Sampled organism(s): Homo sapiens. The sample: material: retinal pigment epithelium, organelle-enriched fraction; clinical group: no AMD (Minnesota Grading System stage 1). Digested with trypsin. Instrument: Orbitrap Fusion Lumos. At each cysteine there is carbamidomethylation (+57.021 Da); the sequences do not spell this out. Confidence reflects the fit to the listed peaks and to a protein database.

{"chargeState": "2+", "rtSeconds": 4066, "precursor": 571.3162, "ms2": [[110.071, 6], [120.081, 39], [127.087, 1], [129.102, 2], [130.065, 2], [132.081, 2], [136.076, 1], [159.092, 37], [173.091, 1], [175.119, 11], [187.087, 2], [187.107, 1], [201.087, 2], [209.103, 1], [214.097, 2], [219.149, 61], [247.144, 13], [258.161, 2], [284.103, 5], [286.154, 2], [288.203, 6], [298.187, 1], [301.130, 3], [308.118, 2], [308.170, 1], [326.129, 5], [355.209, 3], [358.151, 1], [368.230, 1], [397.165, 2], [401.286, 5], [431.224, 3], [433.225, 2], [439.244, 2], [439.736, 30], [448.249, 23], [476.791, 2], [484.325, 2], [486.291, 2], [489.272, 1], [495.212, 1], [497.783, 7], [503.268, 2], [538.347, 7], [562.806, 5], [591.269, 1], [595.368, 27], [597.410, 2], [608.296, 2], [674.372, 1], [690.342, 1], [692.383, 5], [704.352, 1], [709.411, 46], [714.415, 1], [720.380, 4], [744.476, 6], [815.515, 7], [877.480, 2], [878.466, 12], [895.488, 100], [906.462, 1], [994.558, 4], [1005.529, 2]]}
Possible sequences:
* FVWNGHLLR: 0.99
Modified residues: none; Theoretical neutral mass: 1140.6192 Da; Error: -1.2 ppm; Neutral mass: 1140.618 Da; Order not fixed by the main ion series: none
Peak labels: 110.071 H immonium, 120.081 F immonium, 159.092 W immonium, 175.119 y1, 219.149 a2, 247.144 b2, 258.161 int(VW-CO), 286.154 int(VW), 288.203 y2, 298.187 y5 2+, 301.130 int(WN), 308.170 int(GHL), 355.209 y6 2+, 358.151 int(WNG), 401.286 y3, 433.225 b3, 439.736 y7-NH3 2+, 448.249 y7 2+, 489.272 y8-NH3 2+, 495.212 int(WNGH), 497.783 y8 2+, 538.347 y4, 562.806 precursor-NH3 2+, 595.368 y5, 692.383 y6-NH3, 709.411 y6, 878.466 y7-NH3, 895.488 y7, 994.558 y8